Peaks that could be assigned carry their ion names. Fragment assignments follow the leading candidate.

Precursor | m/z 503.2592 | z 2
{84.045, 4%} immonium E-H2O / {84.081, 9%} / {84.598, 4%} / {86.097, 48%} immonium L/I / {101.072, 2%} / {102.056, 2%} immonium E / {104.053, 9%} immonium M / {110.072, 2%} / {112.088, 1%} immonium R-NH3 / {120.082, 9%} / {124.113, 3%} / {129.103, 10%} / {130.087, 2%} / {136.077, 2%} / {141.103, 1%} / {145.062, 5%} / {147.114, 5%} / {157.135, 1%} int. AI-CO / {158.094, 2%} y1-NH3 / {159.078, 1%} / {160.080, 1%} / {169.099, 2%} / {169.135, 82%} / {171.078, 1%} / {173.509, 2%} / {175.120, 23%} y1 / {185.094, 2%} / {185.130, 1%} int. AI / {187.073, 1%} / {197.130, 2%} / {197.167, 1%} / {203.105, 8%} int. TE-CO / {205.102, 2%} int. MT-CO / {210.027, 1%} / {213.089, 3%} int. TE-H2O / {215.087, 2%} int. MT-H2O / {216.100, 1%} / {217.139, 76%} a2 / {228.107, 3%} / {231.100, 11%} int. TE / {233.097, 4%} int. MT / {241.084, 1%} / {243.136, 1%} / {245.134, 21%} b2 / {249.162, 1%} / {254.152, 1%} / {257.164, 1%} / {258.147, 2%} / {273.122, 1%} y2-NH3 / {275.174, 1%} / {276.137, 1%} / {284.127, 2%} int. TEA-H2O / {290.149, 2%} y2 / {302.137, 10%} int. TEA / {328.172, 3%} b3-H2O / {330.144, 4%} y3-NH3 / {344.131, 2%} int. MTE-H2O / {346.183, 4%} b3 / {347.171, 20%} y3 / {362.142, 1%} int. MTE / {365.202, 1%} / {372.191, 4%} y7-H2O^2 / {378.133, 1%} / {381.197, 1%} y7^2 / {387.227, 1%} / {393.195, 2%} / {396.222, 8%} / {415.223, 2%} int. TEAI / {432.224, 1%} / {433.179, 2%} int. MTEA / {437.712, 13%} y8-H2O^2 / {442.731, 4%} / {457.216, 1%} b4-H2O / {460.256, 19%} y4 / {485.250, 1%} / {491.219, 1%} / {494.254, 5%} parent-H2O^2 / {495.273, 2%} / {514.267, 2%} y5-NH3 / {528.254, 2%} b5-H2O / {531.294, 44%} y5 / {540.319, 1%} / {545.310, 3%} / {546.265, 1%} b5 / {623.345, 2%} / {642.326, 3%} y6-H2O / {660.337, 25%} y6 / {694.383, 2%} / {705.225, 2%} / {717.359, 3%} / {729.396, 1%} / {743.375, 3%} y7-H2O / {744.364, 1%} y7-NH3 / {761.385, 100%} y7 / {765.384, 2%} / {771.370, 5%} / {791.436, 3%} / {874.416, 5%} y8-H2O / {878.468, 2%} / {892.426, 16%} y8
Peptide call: LMTEAIGDR
ID confidence: 0.99
Theoretical neutral mass: 1004.4961 Da
Error: +7.7 ppm
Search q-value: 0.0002
Protein: GMP synthase [glutamine-hydrolyzing] (GUA1, P38625)
Measured neutral mass: 1004.504 Da

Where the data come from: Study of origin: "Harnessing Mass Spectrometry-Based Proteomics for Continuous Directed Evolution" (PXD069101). The biological source of the sample is Saccharomyces cerevisiae. Sample details: method: nano C18 LC, Orbitrap Fusion DDA, label-free. Protease for the digest: trypsin. Fragmentation used: HCD.